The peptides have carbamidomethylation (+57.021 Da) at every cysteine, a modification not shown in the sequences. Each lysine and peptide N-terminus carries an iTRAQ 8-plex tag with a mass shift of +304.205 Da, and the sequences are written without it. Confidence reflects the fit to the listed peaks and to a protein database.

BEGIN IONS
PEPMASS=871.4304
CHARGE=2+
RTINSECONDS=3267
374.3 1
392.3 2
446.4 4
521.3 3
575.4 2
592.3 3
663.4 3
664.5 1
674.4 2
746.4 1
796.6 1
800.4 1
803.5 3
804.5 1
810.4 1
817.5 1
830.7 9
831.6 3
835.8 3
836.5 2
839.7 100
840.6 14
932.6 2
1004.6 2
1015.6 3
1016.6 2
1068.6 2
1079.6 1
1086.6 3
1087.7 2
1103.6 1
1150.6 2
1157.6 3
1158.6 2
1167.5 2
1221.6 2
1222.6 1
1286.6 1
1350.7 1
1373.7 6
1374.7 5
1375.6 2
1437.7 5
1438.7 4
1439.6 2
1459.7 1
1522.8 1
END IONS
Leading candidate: SEAAM[Oxidation]EEVEATVR (90%)
PTMs: oxidation on M5 | Theoretical neutral mass: 1740.8507 Da | Protein match: HscB mitochondrial iron-sulfur cluster co-chaperone (Hscb, A0A8I6A2K9)
Peak labels:
446.4 y4
674.4 y6
803.5 y7
932.6 y8
1221.6 y11
521.3 b2
592.3 b3
663.4 b4
664.5 b4 M+1
804.5 y7 M+1
1222.6 y11 M+1

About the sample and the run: The sample was taken from Rattus rattus. Experimental condition: material: INS-1E insulinoma cells; strain: INS-1E. Proteins were cut into peptides with trypsin. For these measurements the instrument was LTQ Orbitrap Velos and fragmentation was done by CID. Low-resolution MS/MS; allow 0.5 m/z on fragment masses.